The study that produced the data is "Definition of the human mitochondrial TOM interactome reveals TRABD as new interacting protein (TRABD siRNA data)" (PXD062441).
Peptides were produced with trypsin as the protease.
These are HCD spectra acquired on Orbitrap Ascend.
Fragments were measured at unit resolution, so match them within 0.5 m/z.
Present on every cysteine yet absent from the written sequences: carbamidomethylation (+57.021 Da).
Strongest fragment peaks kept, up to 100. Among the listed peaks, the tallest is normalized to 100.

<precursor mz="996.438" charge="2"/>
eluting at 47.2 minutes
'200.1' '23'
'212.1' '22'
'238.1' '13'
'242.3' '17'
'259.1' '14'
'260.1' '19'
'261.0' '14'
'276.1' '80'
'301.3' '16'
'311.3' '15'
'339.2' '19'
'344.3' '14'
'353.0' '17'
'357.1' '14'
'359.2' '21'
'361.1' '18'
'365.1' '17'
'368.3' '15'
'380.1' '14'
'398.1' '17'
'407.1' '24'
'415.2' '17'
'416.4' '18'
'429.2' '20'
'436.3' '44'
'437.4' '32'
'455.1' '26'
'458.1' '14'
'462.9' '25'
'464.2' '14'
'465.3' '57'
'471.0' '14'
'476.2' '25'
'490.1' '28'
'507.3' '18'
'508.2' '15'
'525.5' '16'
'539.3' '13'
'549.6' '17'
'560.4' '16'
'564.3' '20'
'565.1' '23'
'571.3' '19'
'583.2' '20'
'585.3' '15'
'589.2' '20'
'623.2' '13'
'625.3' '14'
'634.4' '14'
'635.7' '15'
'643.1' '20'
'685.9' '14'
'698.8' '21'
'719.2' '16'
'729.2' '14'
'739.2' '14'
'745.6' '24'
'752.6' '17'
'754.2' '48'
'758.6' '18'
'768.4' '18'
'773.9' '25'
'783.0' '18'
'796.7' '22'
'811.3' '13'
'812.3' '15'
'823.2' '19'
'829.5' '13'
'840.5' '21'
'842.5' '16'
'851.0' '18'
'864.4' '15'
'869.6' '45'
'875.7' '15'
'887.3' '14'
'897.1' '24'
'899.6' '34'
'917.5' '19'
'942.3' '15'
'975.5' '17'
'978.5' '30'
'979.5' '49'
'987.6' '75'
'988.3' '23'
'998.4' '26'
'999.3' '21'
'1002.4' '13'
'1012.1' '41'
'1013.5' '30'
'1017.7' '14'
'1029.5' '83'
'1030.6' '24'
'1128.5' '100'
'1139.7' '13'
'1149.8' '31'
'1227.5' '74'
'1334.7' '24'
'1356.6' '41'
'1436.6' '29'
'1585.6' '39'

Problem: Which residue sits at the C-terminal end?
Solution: Lysine, written K.

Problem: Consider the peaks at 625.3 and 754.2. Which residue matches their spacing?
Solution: The gap equals 128.9 and corresponds to glutamate (E), which has a residue mass of 129.0.

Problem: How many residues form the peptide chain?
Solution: 16 residues in total.

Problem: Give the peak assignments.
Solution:
368.3: y3 +NVK[Label:13C(6)15N(2)]
465.3: y4 +P
625.3: y5 +C
754.2: y6 +E
1029.5: y8 +CD
1128.5: y9 +V
1227.5: y10 +V
1356.6: y11 +E
1585.6: y13 +TQ
276.1: b2 +FQ
407.1: b3 +M
508.2: b4 +T
864.4: b7 +QEV
259.1: b2-NH3
490.1: b4-H2O
987.6: prec-H2O++
1030.6: y8 M+1

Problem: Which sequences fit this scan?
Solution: FQMTQEVVCDECPNVK[Label:13C(6)15N(2)], 99%

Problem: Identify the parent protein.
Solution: DnaJ homolog subfamily B member 11 (DNAJB11, Q9UBS4), residues 185 to 200.

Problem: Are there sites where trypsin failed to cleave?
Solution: The peptide contains none.